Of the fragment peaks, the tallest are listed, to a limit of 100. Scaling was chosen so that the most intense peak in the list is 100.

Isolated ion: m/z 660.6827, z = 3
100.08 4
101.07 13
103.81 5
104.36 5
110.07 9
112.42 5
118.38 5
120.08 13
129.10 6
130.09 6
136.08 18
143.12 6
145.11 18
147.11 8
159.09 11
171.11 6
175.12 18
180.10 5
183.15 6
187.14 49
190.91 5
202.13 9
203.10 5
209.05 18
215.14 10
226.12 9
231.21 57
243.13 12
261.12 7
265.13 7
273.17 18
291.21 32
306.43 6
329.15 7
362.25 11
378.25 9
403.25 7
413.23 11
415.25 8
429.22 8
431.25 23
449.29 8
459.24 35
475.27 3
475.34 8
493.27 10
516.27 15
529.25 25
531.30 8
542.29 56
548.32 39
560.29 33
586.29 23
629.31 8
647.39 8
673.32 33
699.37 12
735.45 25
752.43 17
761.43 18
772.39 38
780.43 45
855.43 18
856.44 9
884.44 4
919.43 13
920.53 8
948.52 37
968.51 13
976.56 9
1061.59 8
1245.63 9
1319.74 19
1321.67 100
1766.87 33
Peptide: GDRLPLGAPALM(ox)VSPQGER
P(correct): 90%
PTMs: oxidation on M12 | Precursor mass error: +0.2 ppm | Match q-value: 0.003 | Residues the ladder does not order: G1-R3, L4-A8, P9-A10, P15-E18
Matched peaks:
175.12  y_1 +R
586.29  y_5
673.32  y_6 +S
772.39  y_7 +V
919.43  y_8 +M(ox)
329.15  b_3 +GDR
780.43  b_8
948.52  b_10 +PA
1061.59  b_11 +L
531.30  b_11(2+)
855.43  y_8-CH4SO
968.51  y_9-CH4SO
101.07  imm(Q)

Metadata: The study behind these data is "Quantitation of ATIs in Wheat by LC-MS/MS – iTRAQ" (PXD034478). The study covers Triticum aestivum and Triticum turgidum subsp. durum. Sample conditions: material: wholemeal flour (grain); extract: total extractable protein (50% 1-propanol, Tris-HCl, DTT), tryptic peptides; itraq mix: control cultivar (114, 116) and ATI-silenced line (115, 117). The digesting enzyme was trypsin. Which instrument? Q Exactive HF.